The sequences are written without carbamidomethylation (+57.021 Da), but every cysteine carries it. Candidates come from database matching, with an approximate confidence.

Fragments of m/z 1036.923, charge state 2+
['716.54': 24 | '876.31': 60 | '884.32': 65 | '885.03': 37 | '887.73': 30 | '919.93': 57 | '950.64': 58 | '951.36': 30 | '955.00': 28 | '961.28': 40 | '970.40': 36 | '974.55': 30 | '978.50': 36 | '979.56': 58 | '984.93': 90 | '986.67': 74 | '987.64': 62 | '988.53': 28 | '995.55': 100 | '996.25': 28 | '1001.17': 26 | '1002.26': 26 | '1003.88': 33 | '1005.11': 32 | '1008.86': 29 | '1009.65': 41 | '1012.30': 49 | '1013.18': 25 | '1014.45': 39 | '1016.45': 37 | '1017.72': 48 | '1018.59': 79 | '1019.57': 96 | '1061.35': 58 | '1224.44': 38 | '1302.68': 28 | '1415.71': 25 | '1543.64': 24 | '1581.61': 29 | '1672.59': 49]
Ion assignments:
* 876.31 = y7
* 1061.35 = y9
* 1224.44 = y10
* 1581.61 = y14
* 884.32 = y15++
* 919.93 = y16++
* 1001.17 = y17++
* 1012.30 = b9
* 1543.64 = b14
* 1672.59 = b15
* 1013.18 = b9 isotope
Proposed peptide: AYAWGGNEYGQCGEEPER
P(correct): 0.99
Formula: C88H121N25O32S
Monoisotopic mass: 2071.8330 Da
Cleavages seen: 9 of 17
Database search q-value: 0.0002
Precursor neutral mass: 2071.831 Da
Stretches of unproven order: G5-E8, G10-Q11, C12-E14, P16-R18

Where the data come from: Digest: trypsin. Fragmentation by CID. Fragment masses are of low resolution, good to about 0.5 m/z.